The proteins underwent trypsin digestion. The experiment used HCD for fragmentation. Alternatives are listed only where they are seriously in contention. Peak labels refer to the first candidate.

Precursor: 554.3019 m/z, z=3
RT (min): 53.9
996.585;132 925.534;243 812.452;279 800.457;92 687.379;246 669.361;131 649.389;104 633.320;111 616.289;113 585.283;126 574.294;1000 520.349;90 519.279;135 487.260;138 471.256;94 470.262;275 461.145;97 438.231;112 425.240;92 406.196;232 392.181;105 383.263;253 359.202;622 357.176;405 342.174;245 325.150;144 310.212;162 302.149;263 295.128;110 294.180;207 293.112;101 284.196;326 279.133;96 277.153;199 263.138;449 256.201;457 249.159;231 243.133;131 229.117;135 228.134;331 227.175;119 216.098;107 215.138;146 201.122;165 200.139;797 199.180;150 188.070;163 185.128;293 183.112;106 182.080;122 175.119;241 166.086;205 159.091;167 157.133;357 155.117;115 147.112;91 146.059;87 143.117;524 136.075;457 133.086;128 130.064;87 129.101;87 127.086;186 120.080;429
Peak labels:
175.119 → y1
359.202 → y3
487.260 → y4
574.294 → y5
687.379 → y6
800.457 → y7
228.134 → b2
357.176 → b3
470.262 → b4
633.320 → b5
342.174 → y3-NH3
279.133 → y5-NH3++
669.361 → y6-H2O
200.139 → a2
392.181 → internal YLD
406.196 → internal ELY
519.279 → internal LELY
136.075 → imm. Y
Peptide: [Carbamidomethyl]-GLELYLDLLSQPSR
Probability correct: 70%
Next best: another sequence or form (confidence 30%)